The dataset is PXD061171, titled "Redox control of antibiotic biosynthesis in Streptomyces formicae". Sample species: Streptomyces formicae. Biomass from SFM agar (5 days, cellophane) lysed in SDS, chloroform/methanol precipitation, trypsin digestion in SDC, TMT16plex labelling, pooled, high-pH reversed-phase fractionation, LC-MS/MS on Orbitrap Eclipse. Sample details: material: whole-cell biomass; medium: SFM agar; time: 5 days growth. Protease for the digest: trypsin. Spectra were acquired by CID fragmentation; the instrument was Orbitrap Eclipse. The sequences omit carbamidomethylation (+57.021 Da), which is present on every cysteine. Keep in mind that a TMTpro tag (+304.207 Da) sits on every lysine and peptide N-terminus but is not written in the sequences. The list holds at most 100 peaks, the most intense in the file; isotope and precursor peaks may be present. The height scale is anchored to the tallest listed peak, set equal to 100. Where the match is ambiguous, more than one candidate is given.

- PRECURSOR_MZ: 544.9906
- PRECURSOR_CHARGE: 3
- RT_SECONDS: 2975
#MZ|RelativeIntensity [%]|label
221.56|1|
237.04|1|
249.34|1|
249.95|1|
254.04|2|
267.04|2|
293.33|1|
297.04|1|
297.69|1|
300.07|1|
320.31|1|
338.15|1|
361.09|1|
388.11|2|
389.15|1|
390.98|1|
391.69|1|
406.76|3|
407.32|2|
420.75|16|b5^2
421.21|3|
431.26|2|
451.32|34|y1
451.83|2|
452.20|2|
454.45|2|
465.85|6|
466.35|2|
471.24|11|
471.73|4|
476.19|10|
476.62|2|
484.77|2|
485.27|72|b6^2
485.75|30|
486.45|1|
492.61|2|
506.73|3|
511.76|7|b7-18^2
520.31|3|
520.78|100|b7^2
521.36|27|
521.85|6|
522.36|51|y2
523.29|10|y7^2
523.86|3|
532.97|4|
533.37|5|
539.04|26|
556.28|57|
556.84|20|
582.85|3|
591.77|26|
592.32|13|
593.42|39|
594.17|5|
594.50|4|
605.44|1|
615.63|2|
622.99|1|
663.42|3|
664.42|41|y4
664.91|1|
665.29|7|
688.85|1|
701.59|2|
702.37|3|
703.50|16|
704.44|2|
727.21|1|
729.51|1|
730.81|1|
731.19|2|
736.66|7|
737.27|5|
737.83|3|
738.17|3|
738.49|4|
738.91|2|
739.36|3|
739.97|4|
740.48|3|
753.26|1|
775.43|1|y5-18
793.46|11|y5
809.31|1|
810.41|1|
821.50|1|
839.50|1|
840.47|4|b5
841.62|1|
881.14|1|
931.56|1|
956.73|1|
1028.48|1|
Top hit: VIADHEAAAK (very high)
Modifications: only the fixed ones; Calculated monoisotopic mass: 1631.9492 Da; Backbone bonds with an ion: 6 of 9; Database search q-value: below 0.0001; Source protein: Iron(III) dicitrate transport system, periplasmic iron-binding protein FecB (KY5_3421, A0A291Q9R6)